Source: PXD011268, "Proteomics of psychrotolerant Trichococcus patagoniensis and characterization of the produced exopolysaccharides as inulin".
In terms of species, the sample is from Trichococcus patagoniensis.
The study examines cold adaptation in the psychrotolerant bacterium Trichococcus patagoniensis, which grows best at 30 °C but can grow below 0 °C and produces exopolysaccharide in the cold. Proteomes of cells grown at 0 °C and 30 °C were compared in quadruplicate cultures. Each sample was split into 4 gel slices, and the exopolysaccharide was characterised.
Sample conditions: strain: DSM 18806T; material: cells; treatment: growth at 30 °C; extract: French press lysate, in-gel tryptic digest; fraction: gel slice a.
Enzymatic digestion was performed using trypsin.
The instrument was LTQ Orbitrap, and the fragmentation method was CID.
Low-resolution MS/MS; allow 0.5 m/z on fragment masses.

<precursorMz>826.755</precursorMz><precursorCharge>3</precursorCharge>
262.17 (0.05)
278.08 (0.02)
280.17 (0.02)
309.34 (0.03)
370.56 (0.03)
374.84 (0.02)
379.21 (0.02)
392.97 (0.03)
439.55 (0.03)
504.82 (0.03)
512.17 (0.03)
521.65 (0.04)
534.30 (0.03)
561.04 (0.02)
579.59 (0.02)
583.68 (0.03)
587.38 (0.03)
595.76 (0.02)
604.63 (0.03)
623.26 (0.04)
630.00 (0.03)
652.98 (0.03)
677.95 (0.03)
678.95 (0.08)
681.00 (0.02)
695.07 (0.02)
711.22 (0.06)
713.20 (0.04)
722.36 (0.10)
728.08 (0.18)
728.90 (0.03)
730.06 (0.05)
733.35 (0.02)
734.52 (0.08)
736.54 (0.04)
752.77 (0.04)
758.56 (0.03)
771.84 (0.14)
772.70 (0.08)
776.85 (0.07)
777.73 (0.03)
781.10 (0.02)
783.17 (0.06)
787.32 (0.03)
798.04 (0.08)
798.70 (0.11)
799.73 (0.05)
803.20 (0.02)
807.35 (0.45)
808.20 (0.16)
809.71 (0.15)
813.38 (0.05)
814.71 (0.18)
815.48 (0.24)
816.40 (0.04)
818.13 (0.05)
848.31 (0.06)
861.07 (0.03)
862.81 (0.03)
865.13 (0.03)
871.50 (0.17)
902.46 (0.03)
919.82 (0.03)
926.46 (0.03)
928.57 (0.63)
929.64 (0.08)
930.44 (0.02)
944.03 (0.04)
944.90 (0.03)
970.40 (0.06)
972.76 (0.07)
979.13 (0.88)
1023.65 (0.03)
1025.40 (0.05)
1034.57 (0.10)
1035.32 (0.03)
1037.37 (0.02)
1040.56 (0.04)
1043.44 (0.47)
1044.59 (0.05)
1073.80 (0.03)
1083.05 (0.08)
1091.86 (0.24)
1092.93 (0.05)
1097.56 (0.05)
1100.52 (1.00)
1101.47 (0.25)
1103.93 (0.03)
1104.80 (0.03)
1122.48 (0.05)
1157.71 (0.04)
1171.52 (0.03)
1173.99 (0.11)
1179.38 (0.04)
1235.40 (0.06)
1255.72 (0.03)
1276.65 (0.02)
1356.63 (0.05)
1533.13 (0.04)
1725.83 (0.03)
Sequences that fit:
1) MFNETNQAADLSDILGIENVRK - 0.99
Formula: C105H172N30O37S | Cleavages seen: 14 of 21 | Source protein: asparagine synthase (glutamine-hydrolyzing) (C8U37_106129, A0A2T5IMF6) | Measured neutral mass: 2477.243 Da | Order not fixed by the main ion series: S12-I14, I17-K22
Ions assigned: 623.26 [b5]; 678.95 [y12^2]; 736.54 [y13^2]; 758.56 [y6]; 771.84 [y14^2]; 798.70 [y15-H2O^2]; 807.35 [y15^2]; 815.48 [y7]; 816.40 [y7 iso1]; 848.31 [b7-NH3]; 871.50 [y16^2]; 928.57 [y8]; 929.64 [y8 iso1]; 979.13 [y18^2]; 1023.65 [y9-H2O]; 1034.57 [y19-H2O^2]; 1043.44 [y19^2]; 1091.86 [y20-H2O^2 or y20-NH3^2]; 1100.52 [y20^2]; 1122.48 [b10]; 1173.99 [y21^2]; 1235.40 [b11]